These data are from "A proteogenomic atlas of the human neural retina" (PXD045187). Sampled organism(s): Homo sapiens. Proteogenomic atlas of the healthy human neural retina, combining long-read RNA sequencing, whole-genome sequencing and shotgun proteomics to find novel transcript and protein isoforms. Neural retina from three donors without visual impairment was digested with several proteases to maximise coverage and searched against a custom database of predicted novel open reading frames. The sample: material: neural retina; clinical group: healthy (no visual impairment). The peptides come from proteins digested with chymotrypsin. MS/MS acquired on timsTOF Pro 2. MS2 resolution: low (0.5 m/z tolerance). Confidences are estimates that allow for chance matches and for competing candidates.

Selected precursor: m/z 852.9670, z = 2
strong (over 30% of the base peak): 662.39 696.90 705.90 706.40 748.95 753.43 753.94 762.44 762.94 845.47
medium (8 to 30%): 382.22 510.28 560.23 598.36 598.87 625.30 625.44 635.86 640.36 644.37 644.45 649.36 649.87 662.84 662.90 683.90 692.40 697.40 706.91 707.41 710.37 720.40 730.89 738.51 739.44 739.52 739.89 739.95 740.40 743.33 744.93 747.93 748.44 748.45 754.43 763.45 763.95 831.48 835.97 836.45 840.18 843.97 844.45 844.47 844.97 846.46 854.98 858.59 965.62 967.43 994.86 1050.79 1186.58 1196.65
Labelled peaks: 382.22 [y3 +SLY], 510.28 [y4 +Q], 967.43 [y8], 739.89 [y13^2], 625.44 [b6], 738.51 [b7 +I], 965.62 [b9 +IN], 662.39 [b12^2 +DDQ], 705.90 [b13^2 +S], 762.44 [b14^2 +L], 720.40 [b7-H2O], 843.97 [precursor-H2O^2]
Peptide call: LIKGGRIINDDQSLY
P(correct): 0.99
Mods: none; Calculated mass: 1703.9206 Da; Precursor error: -0.7 ppm; Matched intensity: 25%; Protein: Dihydropyrimidinase-related protein 1 (CRMP1, Q14194); Protein positions: 18-32; Protein's organism: Homo sapiens; Neutral mass: 1703.919 Da; Residues whose order the peaks leave open: K3-R6, I8-N9